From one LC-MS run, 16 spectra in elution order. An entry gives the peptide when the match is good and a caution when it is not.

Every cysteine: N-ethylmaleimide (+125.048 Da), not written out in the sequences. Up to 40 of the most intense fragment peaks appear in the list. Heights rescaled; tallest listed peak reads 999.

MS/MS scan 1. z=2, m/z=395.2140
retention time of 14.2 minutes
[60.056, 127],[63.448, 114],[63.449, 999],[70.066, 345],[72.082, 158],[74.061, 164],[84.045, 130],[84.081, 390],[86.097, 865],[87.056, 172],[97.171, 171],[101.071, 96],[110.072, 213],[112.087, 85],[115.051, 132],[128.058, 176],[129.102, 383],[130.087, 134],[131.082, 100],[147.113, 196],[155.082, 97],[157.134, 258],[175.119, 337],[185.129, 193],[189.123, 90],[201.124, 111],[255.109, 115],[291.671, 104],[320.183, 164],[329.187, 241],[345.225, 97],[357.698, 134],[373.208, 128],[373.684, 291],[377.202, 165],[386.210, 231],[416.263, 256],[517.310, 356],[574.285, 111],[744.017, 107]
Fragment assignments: 175.119: y1 +R, 345.225: y3 +AV, 416.263: y4 +A, 517.310: y5 +T, 115.051: b2 +GG, 329.187: y7-18^2+, 357.698: y8-18^2+, 255.109: b4-18, 87.056: a2, 386.210: precursor-18^2+, 72.082: V immonium, 74.061: T immonium, 112.087: R-17 immonium
Assignment: GGGTTAAVR (firm)
Error: -0.8 ppm
Source protein: BcDNA.GH12326 (Dmel\CG17841, Q9V3S7)

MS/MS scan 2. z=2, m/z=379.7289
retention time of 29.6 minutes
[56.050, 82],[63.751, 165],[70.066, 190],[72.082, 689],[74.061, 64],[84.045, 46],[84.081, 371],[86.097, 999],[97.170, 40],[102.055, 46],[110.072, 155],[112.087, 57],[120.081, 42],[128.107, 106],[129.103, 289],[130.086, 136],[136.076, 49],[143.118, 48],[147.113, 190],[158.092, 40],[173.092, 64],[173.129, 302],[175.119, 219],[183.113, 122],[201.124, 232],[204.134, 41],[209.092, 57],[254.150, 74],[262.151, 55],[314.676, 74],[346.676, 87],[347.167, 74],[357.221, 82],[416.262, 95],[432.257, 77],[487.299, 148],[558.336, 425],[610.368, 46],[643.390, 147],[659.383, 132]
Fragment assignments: 175.119: y1 +R, 416.262: y4 +AAV, 487.299: y5 +A, 558.336: y6 +A, 659.383: y7 +T, 201.124: b2 +VT, 158.092: y1-17, 183.113: b2-18, 254.150: b3-18, 173.129: a2, 72.082: V immonium, 74.061: T immonium, 112.087: R-17 immonium
Assignment: VTAAAAVR (firm)
Error: -1.8 ppm
Source protein: 2-oxoglutarate dehydrogenase, mitochondrial (Ogdh1, A8JNU6)

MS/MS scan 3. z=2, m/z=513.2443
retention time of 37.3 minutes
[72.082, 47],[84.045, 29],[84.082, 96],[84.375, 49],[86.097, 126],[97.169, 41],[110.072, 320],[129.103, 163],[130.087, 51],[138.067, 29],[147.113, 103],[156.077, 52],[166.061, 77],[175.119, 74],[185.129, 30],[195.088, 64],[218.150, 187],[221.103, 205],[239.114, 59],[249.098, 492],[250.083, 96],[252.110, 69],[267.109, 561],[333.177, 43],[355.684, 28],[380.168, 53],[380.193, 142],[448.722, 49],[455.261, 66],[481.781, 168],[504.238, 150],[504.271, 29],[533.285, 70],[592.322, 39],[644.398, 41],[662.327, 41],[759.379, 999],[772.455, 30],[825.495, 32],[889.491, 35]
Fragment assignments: 175.119: y1 +R, 533.285: y4 +AWT, 662.327: y5 +E, 759.379: y6 +P, 380.193: y6^2+, 448.722: y7^2+ +H, 267.109: b2 +EH, 249.098: b2-18, 239.114: a2, 504.238: precursor-18^2+, 84.045: E-18 immonium, 110.072: H immonium
Assignment: EHPEAWTR (firm)
Error: +1.4 ppm
Source protein: Exportin-1 (emb, Q9TVM2)

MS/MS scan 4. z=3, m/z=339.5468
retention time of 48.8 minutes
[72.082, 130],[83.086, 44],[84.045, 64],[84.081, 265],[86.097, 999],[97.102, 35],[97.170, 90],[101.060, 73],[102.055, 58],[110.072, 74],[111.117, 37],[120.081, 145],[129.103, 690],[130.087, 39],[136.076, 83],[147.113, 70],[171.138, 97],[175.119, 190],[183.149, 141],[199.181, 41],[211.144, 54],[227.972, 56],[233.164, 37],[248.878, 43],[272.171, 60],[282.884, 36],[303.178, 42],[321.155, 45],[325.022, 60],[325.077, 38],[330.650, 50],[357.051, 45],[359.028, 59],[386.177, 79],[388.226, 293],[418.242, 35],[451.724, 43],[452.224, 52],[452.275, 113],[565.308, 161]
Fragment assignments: 175.119: y1 +R, 418.242: y3 +KD, 565.308: y4 +F, 388.226: y6^2+ +PI, 452.275: y7^2+ +K, 183.149: internal PI-28, 211.144: internal PI, 84.081: K-17 immonium, 86.097: L/I immonium, 120.081: F immonium
Assignment: IKPIFKDR (firm)
Error: +0.7 ppm

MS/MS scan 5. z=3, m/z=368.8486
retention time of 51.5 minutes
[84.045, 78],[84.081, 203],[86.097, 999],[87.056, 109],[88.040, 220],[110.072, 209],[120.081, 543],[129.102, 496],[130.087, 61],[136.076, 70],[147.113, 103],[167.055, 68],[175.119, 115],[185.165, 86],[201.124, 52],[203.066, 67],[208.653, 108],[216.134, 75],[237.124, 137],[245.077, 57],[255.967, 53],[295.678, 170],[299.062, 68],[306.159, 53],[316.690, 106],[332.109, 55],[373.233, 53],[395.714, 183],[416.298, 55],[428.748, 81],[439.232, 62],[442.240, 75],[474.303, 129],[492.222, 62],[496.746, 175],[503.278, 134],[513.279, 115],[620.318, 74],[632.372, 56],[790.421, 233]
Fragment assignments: 147.113: y1 +K, 442.240: y4 +TGH, 513.279: y5 +A, 129.102: y1-18, 130.087: y1-17, 332.109: internal SDE, 84.045: E-18 immonium, 84.081: K-17 immonium, 86.097: L/I immonium, 88.040: D immonium, 110.072: H immonium, 120.081: F immonium
Assignment: FSDEIATGHK (good)
Error: -0.7 ppm
Source protein: Restin homolog (CLIP-190, Q9VJE5)

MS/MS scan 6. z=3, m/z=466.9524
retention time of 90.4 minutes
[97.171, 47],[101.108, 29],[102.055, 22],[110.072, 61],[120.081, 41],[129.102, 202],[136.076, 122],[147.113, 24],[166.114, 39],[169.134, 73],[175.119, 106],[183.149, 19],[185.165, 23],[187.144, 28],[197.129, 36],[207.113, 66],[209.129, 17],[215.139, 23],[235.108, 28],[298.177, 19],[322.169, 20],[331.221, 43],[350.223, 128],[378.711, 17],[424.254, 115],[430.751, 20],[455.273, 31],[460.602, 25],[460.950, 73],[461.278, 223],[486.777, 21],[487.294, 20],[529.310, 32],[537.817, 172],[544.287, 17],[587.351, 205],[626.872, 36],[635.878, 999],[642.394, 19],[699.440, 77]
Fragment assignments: 175.119: y1 +R, 331.221: y2 +R, 166.114: y2^2+, 430.751: y7^2+, 487.294: y8^2+ +L, 537.817: y9^2+ +T, 587.351: y10^2+ +V, 635.878: y11^2+ +P, 424.254: y11^3+, 544.287: y4-17, 626.872: y11-18^2+, 209.129: b2-17, 101.108: a1, 460.950: precursor-18^3+, 461.278: precursor-17^3+, 169.134: internal PV-28, 187.144: internal TL-28, 197.129: internal PV, 215.139: internal TL, 298.177: internal PVT, 102.055: E immonium
Assignment: KPVTLSVLTERR (firm)
Error: -0.1 ppm

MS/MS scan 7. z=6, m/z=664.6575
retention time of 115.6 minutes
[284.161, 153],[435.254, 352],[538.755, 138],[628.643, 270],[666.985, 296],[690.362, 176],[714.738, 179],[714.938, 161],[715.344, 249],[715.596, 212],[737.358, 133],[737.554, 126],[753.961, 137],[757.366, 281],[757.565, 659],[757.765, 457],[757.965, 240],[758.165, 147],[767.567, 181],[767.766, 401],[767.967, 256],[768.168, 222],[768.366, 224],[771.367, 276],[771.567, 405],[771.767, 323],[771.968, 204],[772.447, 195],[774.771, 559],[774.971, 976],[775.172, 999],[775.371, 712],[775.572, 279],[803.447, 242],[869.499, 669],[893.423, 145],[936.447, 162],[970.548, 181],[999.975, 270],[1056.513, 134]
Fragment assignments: 772.447: y6, 869.499: y7 +P, 435.254: y7^2+, 970.548: y8 +T, 628.643: y16^3+, 999.975: y17^2+ +D, 666.985: y17^3+, 1056.513: y18^2+ +I, 936.447: b17^2+, 284.161: b3-18
Assignment: ISTLTHQTQDNKFDGNAIDSQNHNDFATPPRPQFK (tentative)

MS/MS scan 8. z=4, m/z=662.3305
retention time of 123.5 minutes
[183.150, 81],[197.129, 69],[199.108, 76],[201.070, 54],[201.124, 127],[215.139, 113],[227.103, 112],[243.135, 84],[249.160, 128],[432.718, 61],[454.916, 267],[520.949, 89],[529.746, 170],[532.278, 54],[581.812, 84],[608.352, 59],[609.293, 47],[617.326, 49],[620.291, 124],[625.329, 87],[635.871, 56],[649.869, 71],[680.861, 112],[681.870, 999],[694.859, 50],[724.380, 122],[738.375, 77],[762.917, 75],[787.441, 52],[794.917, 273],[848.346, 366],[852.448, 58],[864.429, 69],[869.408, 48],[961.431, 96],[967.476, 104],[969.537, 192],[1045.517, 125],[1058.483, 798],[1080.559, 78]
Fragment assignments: 620.291: y6, 848.346: y7 +C, 961.431: y8 +L, 1058.483: y9 +P, 529.746: y9^2+, 201.124: b2 +LS, 608.352: b12^2+, 681.870: b13^2+ +M[Oxidation], 454.916: b13^3+, 794.917: b15^2+ +PE, 199.108: internal PE-28, 227.103: internal PE
Assignment: LSVQVIGHRPAGM[Oxidation]PEPLCGEDTAK (good)
Error: -0.5 ppm
Source protein: RE02581p (Nrd1, Q5U158)

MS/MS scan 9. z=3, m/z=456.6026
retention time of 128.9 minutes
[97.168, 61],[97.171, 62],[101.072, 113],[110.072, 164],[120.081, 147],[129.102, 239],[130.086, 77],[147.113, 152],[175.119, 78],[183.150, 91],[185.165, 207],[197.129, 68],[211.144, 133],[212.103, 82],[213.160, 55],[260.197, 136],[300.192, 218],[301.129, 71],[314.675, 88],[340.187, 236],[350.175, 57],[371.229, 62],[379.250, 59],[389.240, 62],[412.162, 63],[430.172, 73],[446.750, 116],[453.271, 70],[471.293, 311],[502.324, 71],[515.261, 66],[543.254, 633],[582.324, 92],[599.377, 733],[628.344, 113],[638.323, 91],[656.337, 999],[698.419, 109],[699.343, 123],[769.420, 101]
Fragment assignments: 147.113: y1 +K, 260.197: y2 +L, 389.240: y3 +E, 502.324: y4 +L, 599.377: y5 +P, 300.192: y5^2+, 543.254: b4, 656.337: b5 +I, 769.420: b6 +I, 129.102: y1-18, 130.086: y1-17, 371.229: y3-18, 638.323: b5-18, 101.072: a1, 515.261: a4, 628.344: a5, 183.150: internal IP-28, 211.144: internal IP, 340.187: internal PLE, 453.271: internal EIIP
Assignment: QREEIIPLELK (firm)
Error: +2.9 ppm

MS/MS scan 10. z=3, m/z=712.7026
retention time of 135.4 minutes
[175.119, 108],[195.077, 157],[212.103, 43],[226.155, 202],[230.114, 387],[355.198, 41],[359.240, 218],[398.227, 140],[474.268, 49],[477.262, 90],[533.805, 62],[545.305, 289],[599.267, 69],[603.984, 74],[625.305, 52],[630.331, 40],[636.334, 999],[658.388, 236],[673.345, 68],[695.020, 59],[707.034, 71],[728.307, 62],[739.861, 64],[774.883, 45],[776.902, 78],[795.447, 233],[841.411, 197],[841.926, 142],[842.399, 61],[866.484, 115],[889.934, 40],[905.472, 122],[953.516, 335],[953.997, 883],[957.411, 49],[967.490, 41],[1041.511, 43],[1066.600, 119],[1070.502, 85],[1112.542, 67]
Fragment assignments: 175.119: y1 +R, 359.240: y3 +AI, 474.268: y4 +D, 545.305: y5 +A, 658.388: y6 +I, 795.447: y7 +H, 398.227: y7^2+, 866.484: y8 +A, 953.516: y9 +S, 477.262: y9^2+, 1066.600: y10 +I, 533.805: y10^2+, 776.902: y14^2+, 905.472: y16^2+ +KE, 603.984: y16^3+, 953.997: y17^2+ +P, 636.334: y17^3+, 230.114: b2 +TQ, 957.411: b8, 1070.502: b9 +L, 739.861: b13^2+, 212.103: b2-18, 707.034: precursor-17^3+, 226.155: internal PK, 355.198: internal PKE, 599.267: internal PKEED, 728.307: internal PKEEDE
Assignment: TQPKEEDELISAHIADAIR (firm)
Error: +0.1 ppm
Source protein: RE02581p (Nrd1, Q5U158)

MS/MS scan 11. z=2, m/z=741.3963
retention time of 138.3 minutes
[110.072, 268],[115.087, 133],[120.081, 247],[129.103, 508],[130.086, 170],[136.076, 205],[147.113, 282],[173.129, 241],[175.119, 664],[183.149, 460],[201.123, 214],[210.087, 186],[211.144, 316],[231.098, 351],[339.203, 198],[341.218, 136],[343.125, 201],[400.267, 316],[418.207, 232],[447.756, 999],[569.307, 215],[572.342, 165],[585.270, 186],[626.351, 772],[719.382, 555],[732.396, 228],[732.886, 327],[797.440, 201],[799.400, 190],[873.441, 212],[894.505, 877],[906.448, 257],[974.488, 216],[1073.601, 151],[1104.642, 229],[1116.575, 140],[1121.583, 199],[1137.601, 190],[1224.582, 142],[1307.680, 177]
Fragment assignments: 175.119: y1 +R, 626.351: y10^2+, 231.098: b2 +TE, 1307.680: b11, 1121.583: y9-17, 732.396: precursor-18^2+, 732.886: precursor-17^2+, 120.081: F immonium
Assignment: TEIANRFQSFLR (good)
Error: -0.4 ppm
Source protein: DNA replication licensing factor Mcm2 (Mcm2, P49735)

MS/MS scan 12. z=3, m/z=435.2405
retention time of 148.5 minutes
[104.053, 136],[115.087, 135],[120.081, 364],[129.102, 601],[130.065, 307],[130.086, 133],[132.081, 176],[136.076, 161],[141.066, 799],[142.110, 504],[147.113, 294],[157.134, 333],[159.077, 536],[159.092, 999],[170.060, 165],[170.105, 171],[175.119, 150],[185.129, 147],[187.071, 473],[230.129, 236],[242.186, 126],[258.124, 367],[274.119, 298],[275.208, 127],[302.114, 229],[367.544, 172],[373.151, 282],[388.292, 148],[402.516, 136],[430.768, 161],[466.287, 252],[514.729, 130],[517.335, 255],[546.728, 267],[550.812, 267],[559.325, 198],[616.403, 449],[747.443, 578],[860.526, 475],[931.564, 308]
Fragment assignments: 147.113: y1 +K, 275.208: y2 +K, 388.292: y3 +L, 517.335: y4 +E, 616.403: y5 +V, 747.443: y6 +M, 860.526: y7 +L, 430.768: y7^2+, 931.564: y8 +A, 466.287: y8^2+, 559.325: y9^2+ +W, 187.071: b2 +AD, 373.151: b3 +W, 129.102: y1-18, 130.086: y1-17, 550.812: y9-17^2+, 159.077: a2, 157.134: internal AL-28, 185.129: internal AL, 230.129: internal WA-28, 242.186: internal LK, 258.124: internal WA, 274.119: internal DW-28, 302.114: internal DW, 104.053: M immonium, 159.092: W immonium
Assignment: ADWALMVELKK (firm)
Error: -0.7 ppm

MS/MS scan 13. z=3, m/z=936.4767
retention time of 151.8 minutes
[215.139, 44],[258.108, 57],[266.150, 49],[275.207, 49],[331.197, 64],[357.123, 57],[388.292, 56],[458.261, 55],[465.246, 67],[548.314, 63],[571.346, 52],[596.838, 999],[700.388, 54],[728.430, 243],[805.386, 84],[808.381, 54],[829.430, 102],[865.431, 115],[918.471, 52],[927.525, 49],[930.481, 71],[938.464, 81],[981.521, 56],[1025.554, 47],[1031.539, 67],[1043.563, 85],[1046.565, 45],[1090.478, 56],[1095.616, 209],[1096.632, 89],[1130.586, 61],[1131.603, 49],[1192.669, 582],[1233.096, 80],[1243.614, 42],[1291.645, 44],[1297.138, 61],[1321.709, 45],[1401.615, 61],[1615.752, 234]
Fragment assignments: 275.207: y2 +KK, 388.292: y3 +I, 728.430: y6 +PQD, 927.525: y8 +AQ, 1095.616: y10 +PA, 548.314: y10^2+, 1192.669: y11 +P, 596.838: y11^2+, 1321.709: y12 +E, 1233.096: y21^2+, 1297.138: y22^2+ +K, 215.139: b2 +TL, 458.261: b4 +KD, 571.346: b5 +L, 700.388: b6 +E, 829.430: b7 +E, 930.481: b8 +T, 1043.563: b9 +L, 1130.586: b10 +S, 1615.752: b13 +CQE, 808.381: b13^2+, 1025.554: b9-18, 258.108: internal QE, 266.150: internal PPA, 357.123: internal CQ, 465.246: internal PPAAQ
Assignment: TLKDLEETLSCQEPPAAQPQDIKK (firm)
Error: +0.9 ppm
Source protein: Short stop, isoform H (shot, A1Z9J3)

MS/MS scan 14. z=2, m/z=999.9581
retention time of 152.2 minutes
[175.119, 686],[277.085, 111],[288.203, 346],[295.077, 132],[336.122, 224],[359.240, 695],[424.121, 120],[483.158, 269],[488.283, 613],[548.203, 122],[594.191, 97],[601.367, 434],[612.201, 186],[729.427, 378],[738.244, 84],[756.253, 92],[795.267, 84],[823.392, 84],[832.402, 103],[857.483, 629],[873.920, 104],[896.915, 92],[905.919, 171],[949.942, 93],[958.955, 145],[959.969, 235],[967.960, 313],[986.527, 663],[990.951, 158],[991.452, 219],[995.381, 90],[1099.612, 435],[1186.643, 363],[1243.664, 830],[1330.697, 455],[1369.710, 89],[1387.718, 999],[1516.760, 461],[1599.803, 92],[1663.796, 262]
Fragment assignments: 175.119: y1 +R, 288.203: y2 +L, 359.240: y3 +A, 488.283: y4 +E, 601.367: y5 +L, 729.427: y6 +Q, 857.483: y7 +Q, 986.527: y8 +E, 1099.612: y9 +L, 1186.643: y10 +S, 1243.664: y11 +G, 1330.697: y12 +S, 1387.718: y13 +G, 1516.760: y14 +E, 1663.796: y15 +M[Oxidation], 832.402: y15^2+, 905.919: y16^2+ +M[Oxidation], 336.122: b3 +TSM[Oxidation], 483.158: b4 +M[Oxidation], 612.201: b5 +E, 756.253: b7 +GS, 1369.710: y13-18, 1599.803: y15-64, 823.392: y15-18^2+, 873.920: y16-64^2+, 896.915: y16-18^2+, 548.203: b5-64, 594.191: b5-18, 738.244: b7-18, 795.267: b8-18, 995.381: b10-18, 967.960: precursor-64^2+, 990.951: precursor-18^2+, 991.452: precursor-17^2+, 277.085: internal M[Oxidation]E, 295.077: internal M[Oxidation]M[Oxidation], 424.121: internal M[Oxidation]M[Oxidation]E
Assignment: TSM[Oxidation]M[Oxidation]EGSGSLEQQLEALR (firm)
Error: -0.9 ppm
Source protein: Spectrin alpha chain (alpha-Spec, P13395)

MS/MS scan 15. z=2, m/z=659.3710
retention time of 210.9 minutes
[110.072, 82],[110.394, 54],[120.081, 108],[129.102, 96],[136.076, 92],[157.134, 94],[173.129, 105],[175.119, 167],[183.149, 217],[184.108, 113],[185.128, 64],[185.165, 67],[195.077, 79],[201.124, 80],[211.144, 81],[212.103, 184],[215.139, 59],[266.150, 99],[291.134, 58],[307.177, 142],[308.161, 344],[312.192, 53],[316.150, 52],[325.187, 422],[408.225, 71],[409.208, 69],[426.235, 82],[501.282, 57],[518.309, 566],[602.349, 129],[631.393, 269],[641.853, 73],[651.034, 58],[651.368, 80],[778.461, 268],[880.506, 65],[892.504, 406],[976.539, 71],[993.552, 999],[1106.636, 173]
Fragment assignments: 175.119: y1 +R, 518.309: y4 +PVF, 631.393: y5 +L, 778.461: y6 +F, 892.504: y7 +N, 993.552: y8 +T, 1106.636: y9 +I, 602.349: y10^2+ +P, 212.103: b2 +NP, 325.187: b3 +I, 426.235: b4 +T, 501.282: y4-17, 195.077: b2-17, 307.177: b3-18, 308.161: b3-17, 408.225: b4-18, 409.208: b4-17, 184.108: a2, 183.149: internal PI-28, 211.144: internal PI, 215.139: internal IT, 312.192: internal PIT, 120.081: F immonium
Assignment: NPITNFLPVFR (firm)
Error: +2.5 ppm
Source protein: Mediator of RNA polymerase II transcription subunit 23 (MED23, Q9W1X7)

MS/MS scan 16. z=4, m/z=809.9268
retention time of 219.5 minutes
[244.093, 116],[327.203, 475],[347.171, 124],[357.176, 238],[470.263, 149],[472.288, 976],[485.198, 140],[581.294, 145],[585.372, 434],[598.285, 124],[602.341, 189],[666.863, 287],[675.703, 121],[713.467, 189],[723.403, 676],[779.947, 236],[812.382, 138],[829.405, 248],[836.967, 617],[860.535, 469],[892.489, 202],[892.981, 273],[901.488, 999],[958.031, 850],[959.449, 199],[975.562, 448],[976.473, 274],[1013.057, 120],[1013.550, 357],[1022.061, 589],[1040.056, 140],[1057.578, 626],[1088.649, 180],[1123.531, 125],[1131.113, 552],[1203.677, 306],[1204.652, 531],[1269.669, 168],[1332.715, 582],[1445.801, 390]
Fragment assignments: 472.288: y4, 585.372: y5 +L, 713.467: y6 +K, 860.535: y7 +F, 975.562: y8 +D, 1088.649: y9 +I, 1203.677: y10 +D, 602.341: y10^2+, 1332.715: y11 +E, 666.863: y11^2+, 1445.801: y12 +I, 723.403: y12^2+, 779.947: y13^2+ +L, 836.967: y14^2+ +N, 901.488: y15^2+ +E, 958.031: y16^2+ +I, 1022.061: y17^2+ +Q, 1057.578: y18^2+ +A, 1131.113: y19^2+ +F, 1204.652: y20^2+ +F, 327.203: b3 +NVL, 829.405: b8, 976.473: b9 +F, 892.489: y15-18^2+, 892.981: y15-17^2+, 1013.057: y17-18^2+, 1013.550: y17-17^2+, 812.382: b8-17, 959.449: b9-17, 244.093: internal EN, 347.171: internal FAQ, 357.176: internal IEN, 470.263: internal IENL
Assignment: NVLSANTEFFAQIENLIEDIDFKLPVTR (firm)
Error: +0.5 ppm

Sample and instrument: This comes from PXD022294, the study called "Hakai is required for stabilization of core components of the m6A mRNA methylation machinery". Taxonomy: Drosophila melanogaster. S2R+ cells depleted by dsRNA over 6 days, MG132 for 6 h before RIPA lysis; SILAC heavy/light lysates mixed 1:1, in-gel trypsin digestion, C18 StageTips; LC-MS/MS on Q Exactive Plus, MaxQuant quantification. Sample conditions: strain: S2R+; material: cells; genotype: control knockdown (lacZ dsRNA). Protease used: trypsin. The instrument was Q Exactive Plus, and the fragmentation method was HCD.